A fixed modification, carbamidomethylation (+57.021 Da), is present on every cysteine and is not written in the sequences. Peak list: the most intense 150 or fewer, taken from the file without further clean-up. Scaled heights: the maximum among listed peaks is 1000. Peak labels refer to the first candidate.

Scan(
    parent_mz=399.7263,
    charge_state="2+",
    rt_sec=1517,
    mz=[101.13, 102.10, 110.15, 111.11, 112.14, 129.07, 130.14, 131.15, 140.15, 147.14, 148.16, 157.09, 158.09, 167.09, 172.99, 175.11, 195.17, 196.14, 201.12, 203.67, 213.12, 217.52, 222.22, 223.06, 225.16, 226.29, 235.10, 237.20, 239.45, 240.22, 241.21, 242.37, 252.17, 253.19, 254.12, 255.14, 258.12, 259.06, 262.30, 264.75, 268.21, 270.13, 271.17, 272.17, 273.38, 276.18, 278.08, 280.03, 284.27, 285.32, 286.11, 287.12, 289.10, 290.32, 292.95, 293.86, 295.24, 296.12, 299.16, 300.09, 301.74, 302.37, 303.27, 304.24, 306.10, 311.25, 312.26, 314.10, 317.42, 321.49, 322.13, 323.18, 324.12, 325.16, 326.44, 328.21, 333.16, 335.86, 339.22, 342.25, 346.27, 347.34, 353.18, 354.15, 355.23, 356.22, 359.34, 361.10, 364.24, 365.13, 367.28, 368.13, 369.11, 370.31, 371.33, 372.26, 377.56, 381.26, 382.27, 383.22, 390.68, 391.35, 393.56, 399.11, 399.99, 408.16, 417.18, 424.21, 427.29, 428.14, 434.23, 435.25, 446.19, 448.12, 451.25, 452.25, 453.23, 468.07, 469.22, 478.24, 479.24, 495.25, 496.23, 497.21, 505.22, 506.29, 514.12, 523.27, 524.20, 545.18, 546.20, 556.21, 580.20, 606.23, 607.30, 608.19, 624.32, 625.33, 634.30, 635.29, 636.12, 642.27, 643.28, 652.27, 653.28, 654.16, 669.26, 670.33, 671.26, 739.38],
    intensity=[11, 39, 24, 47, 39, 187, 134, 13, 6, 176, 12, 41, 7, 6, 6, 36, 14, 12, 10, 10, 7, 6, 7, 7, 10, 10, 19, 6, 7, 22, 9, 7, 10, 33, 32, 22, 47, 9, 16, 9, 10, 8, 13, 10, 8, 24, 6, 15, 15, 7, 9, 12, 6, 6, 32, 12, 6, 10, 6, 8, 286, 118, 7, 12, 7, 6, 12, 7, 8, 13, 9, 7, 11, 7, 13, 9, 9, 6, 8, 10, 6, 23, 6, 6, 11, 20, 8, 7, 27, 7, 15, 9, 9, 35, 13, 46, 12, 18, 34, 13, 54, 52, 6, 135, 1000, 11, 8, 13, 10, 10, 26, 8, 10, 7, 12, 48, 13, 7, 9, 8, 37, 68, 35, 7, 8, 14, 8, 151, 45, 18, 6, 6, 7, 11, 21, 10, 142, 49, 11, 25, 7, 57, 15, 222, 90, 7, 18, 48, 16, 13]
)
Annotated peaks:
| m/z | ion |
|---|---|
| 147.14 | y1 |
| 276.18 | y2 |
| 642.27 | y6 |
| 254.12 | b2 |
| 452.25 | b4 |
| 523.27 | b5 |
| 652.27 | b6 |
| 258.12 | y2-H2O |
| 333.16 | b3-H2O |
| 434.23 | b4-H2O |
| 505.22 | b5-H2O |
| 506.29 | b5-NH3 |
| 634.30 | b6-H2O |
| 635.29 | b6-NH3 |
| 129.07 | a1 |
| 495.25 | a5 |
| 624.32 | y6-H2O or a6 |
| 390.68 | parent-H2O^2 |
| 435.25 | b4-H2O iso1 |
| 453.23 | b4 iso1 |
| 524.20 | b5 iso1 |
| 636.12 | b6-NH3 iso1 |
| 643.28 | y6 iso1 |
| 653.28 | b6 iso1 |
Potential peptides: {"RPPTAEK": "near certain"}
Formula: C34H59N11O11 | Theoretical neutral mass: 797.4396 Da | Mass error: -1.9 ppm | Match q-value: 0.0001 | Species: Mus musculus | Order not shown by the fragments: P3-T4

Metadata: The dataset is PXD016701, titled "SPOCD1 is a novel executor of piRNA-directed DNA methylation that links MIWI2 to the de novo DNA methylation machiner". The sample was taken from Mus musculus. Conditions of this sample: material: foetal testis; time: embryonic day 16.5; genotype: Spocd1 HA-tagged (Spocd1HA/+); treatment: benzonase; extract: anti-HA immunoprecipitation. Enzymatic digestion was performed using trypsin. Note that the data were acquired on Orbitrap Fusion Lumos with HCD fragmentation. Low-resolution MS/MS; allow 0.5 m/z on fragment masses.